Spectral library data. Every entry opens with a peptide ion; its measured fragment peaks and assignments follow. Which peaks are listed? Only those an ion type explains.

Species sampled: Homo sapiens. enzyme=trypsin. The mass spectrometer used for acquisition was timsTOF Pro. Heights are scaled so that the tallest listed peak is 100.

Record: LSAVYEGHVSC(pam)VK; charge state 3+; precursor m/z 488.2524
-----
pico 420.23 intens. 17 (y3)
pico 507.26 intens. 56 (y4)
pico 546.76 intens. 12 (y9^2+)
pico 596.29 intens. 11 (y10^2+)
pico 606.33 intens. 34 (y5)
pico 743.38 intens. 15 (y6)
pico 800.41 intens. 100 (y7)
pico 929.45 intens. 49 (y8)
pico 1092.52 intens. 58 (y9)
-----
Conf.: almost certain

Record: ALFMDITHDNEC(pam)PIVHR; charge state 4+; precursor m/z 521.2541
-----
pico 239.12 intens. 5 (int(TH))
pico 312.18 intens. 9 (y2)
pico 394.15 intens. 8 (int(FMD))
pico 398.22 intens. 9 (y6^2+)
pico 411.25 intens. 48 (y3)
pico 468.18 intens. 5 (int(THDN))
pico 524.33 intens. 10 (y4)
pico 540.59 intens. 4 (y13^3+)
pico 571.25 intens. 7 (b10-NH3^2+)
pico 621.38 intens. 100 (y5)
pico 645.81 intens. 14 (y10^2+)
pico 696.32 intens. 26 (y11^2+)
pico 795.43 intens. 20 (y6)
pico 801.88 intens. 6 (y13-NH3^2+)
pico 810.39 intens. 10 (y13^2+)
pico 810.88 intens. 20 (y13^2+ isotope)
pico 1038.51 intens. 12 (y8)
pico 1153.53 intens. 11 (y9)
-----
Conf.: almost certain

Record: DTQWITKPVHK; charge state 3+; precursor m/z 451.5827
-----
pico 230.15 intens. 19 (int(TK))
pico 272.18 intens. 19 (int(WI-CO))
pico 284.17 intens. 29 (y2)
pico 300.17 intens. 18 (int(WI))
pico 315.15 intens. 17 (int(QW))
pico 411.77 intens. 31 (y7^2+)
pico 480.29 intens. 100 (y4)
pico 504.81 intens. 41 (y8^2+)
pico 559.83 intens. 42 (y9-H2O^2+)
pico 560.32 intens. 97 (y9-NH3^2+)
pico 568.84 intens. 13 (y9^2+)
pico 608.39 intens. 26 (y5)
pico 619.36 intens. 16 (y10^2+)
pico 709.44 intens. 85 (y6)
pico 822.52 intens. 84 (y7)
-----
Conf.: almost certain

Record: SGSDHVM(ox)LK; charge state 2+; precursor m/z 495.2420
-----
pico 391.22 intens. 32 (y7-CH4SO^2+)
pico 407.23 intens. 33 (y3)
pico 423.22 intens. 27 (y7^2+)
pico 451.73 intens. 44 (y8^2+)
pico 463.24 intens. 84 (p-CH4SO^2+)
pico 466.17 intens. 23 (b5-H2O)
pico 484.18 intens. 76 (b5)
pico 486.73 intens. 29 (p-NH3^2+)
pico 506.30 intens. 34 (y4)
pico 555.25 intens. 95 (a6)
pico 583.25 intens. 100 (b6)
pico 643.36 intens. 35 (y5)
pico 666.29 intens. 35 (b7-CH4SO)
pico 694.39 intens. 27 (y6-CH4SO)
pico 730.28 intens. 89 (b7)
pico 758.39 intens. 34 (y6)
pico 838.45 intens. 26 (y8-CH4SO)
-----
Conf.: almost certain

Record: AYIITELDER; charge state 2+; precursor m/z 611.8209
-----
pico 207.12 intens. 6 (a2)
pico 304.16 intens. 13 (y2)
pico 348.19 intens. 8 (b3)
pico 419.19 intens. 4 (y3)
pico 532.27 intens. 11 (y4)
pico 544.31 intens. 4 (b5-H2O)
pico 661.32 intens. 20 (y5)
pico 762.36 intens. 100 (y6)
pico 875.45 intens. 77 (y7)
pico 988.53 intens. 39 (y8)
-----
Conf.: almost certain